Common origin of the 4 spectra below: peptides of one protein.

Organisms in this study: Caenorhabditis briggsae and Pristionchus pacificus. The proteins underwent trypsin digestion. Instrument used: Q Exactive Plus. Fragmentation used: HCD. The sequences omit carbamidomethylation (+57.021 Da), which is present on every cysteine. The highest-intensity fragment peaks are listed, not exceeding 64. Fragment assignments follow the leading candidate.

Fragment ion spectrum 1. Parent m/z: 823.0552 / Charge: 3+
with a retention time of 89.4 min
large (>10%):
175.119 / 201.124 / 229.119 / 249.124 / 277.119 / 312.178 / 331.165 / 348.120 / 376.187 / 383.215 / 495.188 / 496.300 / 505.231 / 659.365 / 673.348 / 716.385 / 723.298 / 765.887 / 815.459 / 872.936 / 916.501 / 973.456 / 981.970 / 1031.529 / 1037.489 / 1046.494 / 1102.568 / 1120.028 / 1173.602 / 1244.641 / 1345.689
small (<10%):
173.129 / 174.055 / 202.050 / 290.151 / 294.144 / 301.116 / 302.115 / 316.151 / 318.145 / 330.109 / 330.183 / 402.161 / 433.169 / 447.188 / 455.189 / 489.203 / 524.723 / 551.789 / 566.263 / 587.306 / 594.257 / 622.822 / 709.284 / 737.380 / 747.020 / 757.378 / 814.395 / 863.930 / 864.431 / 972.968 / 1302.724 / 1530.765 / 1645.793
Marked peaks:
| m/z | ion |
|---|---|
| 175.12 | y1+ |
| 312.18 | y2+ |
| 383.22 | y3+ |
| 496.30 | y4+ |
| 659.37 | y5+ |
| 330.18 | y5++ |
| 716.39 | y6+ |
| 815.46 | y7+ |
| 916.50 | y8+ |
| 1031.53 | y9+ |
| 1102.57 | y10+ |
| 551.79 | y10++ |
| 1173.60 | y11+ |
| 587.31 | y11++ |
| 1244.64 | y12+ |
| 622.82 | y12++ |
| 1345.69 | y13+ |
| 673.35 | y13++ |
| 737.38 | y14++ |
| 1530.77 | y15+ |
| 765.89 | y15++ |
| 1645.79 | y16+ |
| 872.94 | y17++ |
| 981.97 | y18++ |
| 1046.49 | y19++ |
| 1120.03 | y20++ |
| 747.02 | y20+++ |
| 229.12 | b2+ |
| 376.19 | b3+ |
| 505.23 | b4+ |
| 723.30 | b5+ |
| 757.38 | y15-NH3++ |
| 814.40 | y16-H2O++ |
| 863.93 | y17-H2O++ |
| 972.97 | y18-H2O++ |
| 973.46 | y18-NH3++ |
| 1037.49 | y19-H2O++ |
| 201.12 | a2+ |
| 249.12 | internal FE-CO |
| 277.12 | internal FE |
| 290.15 | internal W[+31.9898]V-CO |
| 301.12 | internal DGQ |
| 316.15 | internal DTV |
| 318.15 | internal W[+31.9898]V |
| 330.11 | internal EW[+31.9898]-H2O |
| 348.12 | internal EW[+31.9898] |
| 402.16 | internal DGQT |
| 433.17 | internal W[+31.9898]VD |
| 447.19 | internal EW[+31.9898]V |
| 495.19 | internal FEW[+31.9898] |
| 594.26 | internal FEW[+31.9898]V |
| 864.43 | y17-H2O++ M+1 |
Top hit: DLFEW[+31.9898]VDGQTAAADTVGYLAHR
Probability: 0.90
Not ruled out: none

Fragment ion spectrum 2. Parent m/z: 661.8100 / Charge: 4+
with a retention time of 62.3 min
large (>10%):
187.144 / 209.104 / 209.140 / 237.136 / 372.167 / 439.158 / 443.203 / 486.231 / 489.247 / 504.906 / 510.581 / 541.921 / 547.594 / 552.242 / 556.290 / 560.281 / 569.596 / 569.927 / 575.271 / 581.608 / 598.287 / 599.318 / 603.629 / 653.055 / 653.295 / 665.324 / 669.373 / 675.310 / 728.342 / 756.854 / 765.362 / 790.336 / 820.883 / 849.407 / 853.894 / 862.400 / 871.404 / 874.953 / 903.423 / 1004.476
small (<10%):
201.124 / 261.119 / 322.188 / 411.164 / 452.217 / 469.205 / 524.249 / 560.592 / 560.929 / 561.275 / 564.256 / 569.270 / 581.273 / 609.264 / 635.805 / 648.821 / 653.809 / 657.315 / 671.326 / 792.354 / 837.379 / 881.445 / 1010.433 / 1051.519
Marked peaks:
| m/z | ion |
|---|---|
| 489.25 | y4+ |
| 560.28 | y5+ |
| 675.31 | y6+ |
| 790.34 | y7+ |
| 903.42 | y8+ |
| 452.22 | y8++ |
| 1004.48 | y9+ |
| 372.17 | b3+ |
| 443.20 | b4+ |
| 556.29 | b5+ |
| 669.37 | b6+ |
| 881.45 | b8+ |
| 635.81 | b11++ |
| 671.33 | b12++ |
| 728.34 | b13++ |
| 756.85 | b14++ |
| 504.91 | b14+++ |
| 820.88 | b15++ |
| 547.59 | b15+++ |
| 871.40 | b16++ |
| 581.27 | b16+++ |
| 657.32 | b18+++ |
| 862.40 | b16-H2O++ |
| 209.10 | internal AH |
| 322.19 | internal HAI |
| 439.16 | internal DDAH |
| 581.61 | b16+++ M+1 |
Top hit: YAHAILPDHHDANGQTIDDAHIGY
Probability: 0.99
Not ruled out: none

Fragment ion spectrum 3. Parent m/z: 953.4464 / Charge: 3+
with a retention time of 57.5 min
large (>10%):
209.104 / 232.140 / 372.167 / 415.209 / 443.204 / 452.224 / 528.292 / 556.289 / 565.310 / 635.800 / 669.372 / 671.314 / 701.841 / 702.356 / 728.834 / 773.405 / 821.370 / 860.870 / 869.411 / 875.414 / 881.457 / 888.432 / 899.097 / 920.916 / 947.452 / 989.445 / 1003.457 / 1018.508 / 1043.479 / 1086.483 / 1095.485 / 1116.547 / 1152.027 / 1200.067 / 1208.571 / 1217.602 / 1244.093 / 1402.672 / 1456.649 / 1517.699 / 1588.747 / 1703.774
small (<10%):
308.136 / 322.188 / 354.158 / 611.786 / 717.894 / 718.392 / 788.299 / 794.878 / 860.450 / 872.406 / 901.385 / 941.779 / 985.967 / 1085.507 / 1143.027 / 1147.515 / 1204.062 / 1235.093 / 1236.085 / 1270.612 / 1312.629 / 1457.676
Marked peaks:
| m/z | ion |
|---|---|
| 232.14 | y2+ |
| 452.22 | y4+ |
| 565.31 | y5+ |
| 702.36 | y6+ |
| 773.41 | y7+ |
| 888.43 | y8+ |
| 1003.46 | y9+ |
| 1116.55 | y10+ |
| 1217.60 | y11+ |
| 1402.67 | y13+ |
| 701.84 | y13++ |
| 1517.70 | y14+ |
| 1588.75 | y15+ |
| 794.88 | y15++ |
| 1703.77 | y16+ |
| 920.92 | y17++ |
| 989.45 | y18++ |
| 1095.49 | y20++ |
| 1152.03 | y21++ |
| 1208.57 | y22++ |
| 1244.09 | y23++ |
| 1312.63 | y24++ |
| 875.41 | y24+++ |
| 899.10 | y25+++ |
| 372.17 | b3+ |
| 443.20 | b4+ |
| 556.29 | b5+ |
| 669.37 | b6+ |
| 881.46 | b8+ |
| 1018.51 | b9+ |
| 1270.61 | b11+ |
| 635.80 | b11++ |
| 671.31 | b12++ |
| 1456.65 | b13+ |
| 728.83 | b13++ |
| 821.37 | b15++ |
| 985.97 | b18++ |
| 1043.48 | b19++ |
| 1147.52 | b21++ |
| 1204.06 | b22++ |
| 1086.48 | y20-H2O++ |
| 1143.03 | y21-H2O++ |
| 1200.07 | y22-NH3++ |
| 1235.09 | y23-H2O++ |
| 354.16 | b3-H2O+ |
| 415.21 | a4+ |
| 528.29 | a5+ |
| 947.45 | parent-H2O+++ |
| 209.10 | internal AH |
| 322.19 | internal HAI |
Top hit: YAHAILPDHHDAN[+0.9840]GQTIDDAHIGYGR
Probability: 0.99
Not ruled out: none

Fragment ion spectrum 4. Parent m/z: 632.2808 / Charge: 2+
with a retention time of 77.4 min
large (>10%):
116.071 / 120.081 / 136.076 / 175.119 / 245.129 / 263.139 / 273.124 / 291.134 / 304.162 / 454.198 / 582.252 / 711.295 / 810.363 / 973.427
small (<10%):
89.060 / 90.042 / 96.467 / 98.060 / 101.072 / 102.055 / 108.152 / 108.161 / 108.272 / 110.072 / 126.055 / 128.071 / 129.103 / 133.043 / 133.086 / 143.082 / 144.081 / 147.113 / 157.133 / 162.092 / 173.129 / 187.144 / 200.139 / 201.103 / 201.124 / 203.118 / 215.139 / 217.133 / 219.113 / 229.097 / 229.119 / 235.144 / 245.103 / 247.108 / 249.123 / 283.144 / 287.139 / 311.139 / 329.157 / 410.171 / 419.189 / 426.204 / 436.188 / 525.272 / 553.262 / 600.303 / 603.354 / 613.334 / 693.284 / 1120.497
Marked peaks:
| m/z | ion |
|---|---|
| 175.12 | y1+ |
| 304.16 | y2+ |
| 419.19 | y3+ |
| 582.25 | y4+ |
| 711.30 | y5+ |
| 810.36 | y6+ |
| 973.43 | y7+ |
| 1120.50 | y8+ |
| 291.13 | b2+ |
| 454.20 | b3+ |
| 553.26 | b4+ |
| 287.14 | y2-NH3+ |
| 693.28 | y5-H2O+ |
| 273.12 | b2-H2O+ |
| 436.19 | b3-H2O+ |
| 116.07 | a1+ |
| 263.14 | a2+ |
| 426.20 | a3+ |
| 525.27 | a4+ |
| 201.12 | internal VE-CO |
| 229.12 | internal VE |
| 283.14 | internal FY-CO |
| 311.14 | internal FY |
| 102.06 | imm E |
| 120.08 | imm F |
| 136.08 | imm Y |
Top hit: [+42.0106]-TFYVEYDER
Probability: 0.85
Not ruled out: none

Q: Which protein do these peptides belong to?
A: Uncharacterized protein (WBGene00113968, A0A2A6BKQ8, Pristionchus pacificus).

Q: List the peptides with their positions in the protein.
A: DLFEWVDGQTAAADTVGYLAHR (146-167), TFYVEYDER (267-275), YAHAILPDHHDANGQTIDDAHIGY (302-325), YAHAILPDHHDANGQTIDDAHIGYGR (302-327).

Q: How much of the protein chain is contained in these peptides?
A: The covered part amounts to 57 of 344 residues (17%).